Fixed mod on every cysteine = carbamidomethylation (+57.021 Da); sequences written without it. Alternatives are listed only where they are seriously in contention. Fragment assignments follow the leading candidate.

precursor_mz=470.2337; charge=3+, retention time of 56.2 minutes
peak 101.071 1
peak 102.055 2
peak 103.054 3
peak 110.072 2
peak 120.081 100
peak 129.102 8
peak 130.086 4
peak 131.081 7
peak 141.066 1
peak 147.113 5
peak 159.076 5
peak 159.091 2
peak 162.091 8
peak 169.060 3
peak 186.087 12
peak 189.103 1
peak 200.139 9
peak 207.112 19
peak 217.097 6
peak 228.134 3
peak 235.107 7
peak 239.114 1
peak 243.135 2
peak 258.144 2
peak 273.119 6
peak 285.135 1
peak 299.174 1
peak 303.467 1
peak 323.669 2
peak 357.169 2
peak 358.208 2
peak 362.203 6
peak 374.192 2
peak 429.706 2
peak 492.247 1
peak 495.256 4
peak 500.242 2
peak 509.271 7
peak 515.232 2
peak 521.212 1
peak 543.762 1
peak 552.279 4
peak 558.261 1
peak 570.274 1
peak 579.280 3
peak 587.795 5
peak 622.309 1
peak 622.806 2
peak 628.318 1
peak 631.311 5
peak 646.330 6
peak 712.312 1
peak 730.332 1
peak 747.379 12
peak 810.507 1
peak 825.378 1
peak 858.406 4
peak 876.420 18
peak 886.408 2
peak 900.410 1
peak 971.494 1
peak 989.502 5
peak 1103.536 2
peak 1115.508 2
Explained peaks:
- 101.071: Q immonium
- 102.055: E immonium
- 110.072: H immonium
- 120.081: F immonium
- 129.102: y1-H2O
- 130.086: y1-NH3
- 131.081: SA-CO internal
- 141.066: SA-H2O internal
- 147.113: y1
- 159.076: SA internal
- 186.087: AN internal
- 200.139: NI-CO internal
- 207.112: a2
- 217.097: b2-H2O
- 228.134: NI internal
- 235.107: b2
- 239.114: TH internal
- 243.135: IE internal
- 258.144: y2-NH3
- 273.119: SAN internal
- 285.135: HF internal
- 323.669: y5++
- 362.203: y3
- 374.192: y6++
- 429.706: y7-H2O++
- 492.247: y4-NH3
- 495.256: y8++
- 509.271: y4
- 543.762: y9-NH3++
- 552.279: y9++
- 579.280: y10-NH3++
- 587.795: y10++
- 622.309: y11-H2O++
- 628.318: y5-H2O
- 631.311: y11++
- 646.330: y5
- 747.379: y6
- 858.406: y7-H2O
- 876.420: y7
- 971.494: y8-H2O
- 989.502: y8
Peptide candidates:
* FSANIETHFSQK	99%
Precursor mass error: +0.7 ppm
Protein match: 2-methylcitrate dehydratase (prpD, A0ABM5LYS3)
Protein positions: 438-449
Protein's organism: Bacillus atrophaeus
Residues whose order the peaks leave open: S10-Q11

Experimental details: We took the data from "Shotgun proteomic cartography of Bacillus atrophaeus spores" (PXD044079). Sampled organism(s): Bacillus atrophaeus ATCC 9372. Conditions of this sample: strain: ATCC 9372; material: spores; extract: SDS-PAGE single band, trypsin digest. Proteolysis: trypsin. Tandem mass spectra were obtained on Q Exactive HF.